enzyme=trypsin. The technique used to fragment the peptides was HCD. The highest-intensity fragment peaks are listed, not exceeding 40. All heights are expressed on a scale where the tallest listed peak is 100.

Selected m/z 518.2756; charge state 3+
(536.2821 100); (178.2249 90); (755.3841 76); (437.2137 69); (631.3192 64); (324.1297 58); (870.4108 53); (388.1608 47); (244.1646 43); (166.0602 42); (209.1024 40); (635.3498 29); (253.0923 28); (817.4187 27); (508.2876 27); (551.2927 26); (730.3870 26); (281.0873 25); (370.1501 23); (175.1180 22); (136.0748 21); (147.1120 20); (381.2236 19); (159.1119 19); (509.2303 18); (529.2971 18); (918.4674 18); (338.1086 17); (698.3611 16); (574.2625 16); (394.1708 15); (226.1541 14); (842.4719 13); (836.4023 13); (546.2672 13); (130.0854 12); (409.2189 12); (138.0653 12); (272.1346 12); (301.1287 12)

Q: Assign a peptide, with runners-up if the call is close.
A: AHDLVVTSVSYHPK
Assignment confidence: 99%

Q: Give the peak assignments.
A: y1-NH3 at 130.0854, imm. Y at 136.0748, y1 at 147.1120, b2 at 209.1024, y2-H2O at 226.1541, y2 at 244.1646, internal HD at 253.0923, internal YH at 301.1287, b3 at 324.1297, internal SYH-H2O at 370.1501, y3 at 381.2236, internal SYH at 388.1608, a4 at 409.2189, b4 at 437.2137, a5 at 508.2876, b5 at 536.2821, y5 at 631.3192, b6 at 635.3498, y6 at 730.3870, y7 at 817.4187, y8 at 918.4674

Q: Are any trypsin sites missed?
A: It has none.

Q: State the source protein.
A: WD repeat domain-containing protein 83 (At5g64730, A0A654GE44), residues 268 to 281 (other genes whose proteins hold it: 2).